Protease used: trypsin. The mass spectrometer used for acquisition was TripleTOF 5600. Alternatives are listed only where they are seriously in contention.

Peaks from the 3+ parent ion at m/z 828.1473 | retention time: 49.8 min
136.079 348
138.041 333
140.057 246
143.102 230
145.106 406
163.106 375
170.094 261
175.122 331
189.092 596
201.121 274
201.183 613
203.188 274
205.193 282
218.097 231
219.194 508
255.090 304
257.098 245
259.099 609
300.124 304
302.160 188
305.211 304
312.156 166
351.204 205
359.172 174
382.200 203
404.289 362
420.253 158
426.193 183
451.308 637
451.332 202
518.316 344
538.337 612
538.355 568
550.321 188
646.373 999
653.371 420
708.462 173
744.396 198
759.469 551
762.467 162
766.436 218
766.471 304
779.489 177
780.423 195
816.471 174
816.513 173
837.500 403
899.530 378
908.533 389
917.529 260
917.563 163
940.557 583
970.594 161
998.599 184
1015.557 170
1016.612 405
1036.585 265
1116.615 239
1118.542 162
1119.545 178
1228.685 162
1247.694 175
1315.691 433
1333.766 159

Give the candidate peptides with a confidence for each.
[iTRAQ8plex]-VNQIGTVTESIQAALDSK[iTRAQ8plex]
Estimated confidence: almost certain, 99%

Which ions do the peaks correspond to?
- 305.211: intact tag
- 518.316: b2
- 538.355: y2
- 646.373: b3
- 653.371: y3
- 759.469: b4
- 766.471: y4
- 837.500: y5
- 899.530: b6-18
- 908.533: y6
- 917.529: b6
- 998.599: b7-18
- 1016.612: b7
- 1036.585: y7
- 1228.685: b9-18
- 1315.691: b10-18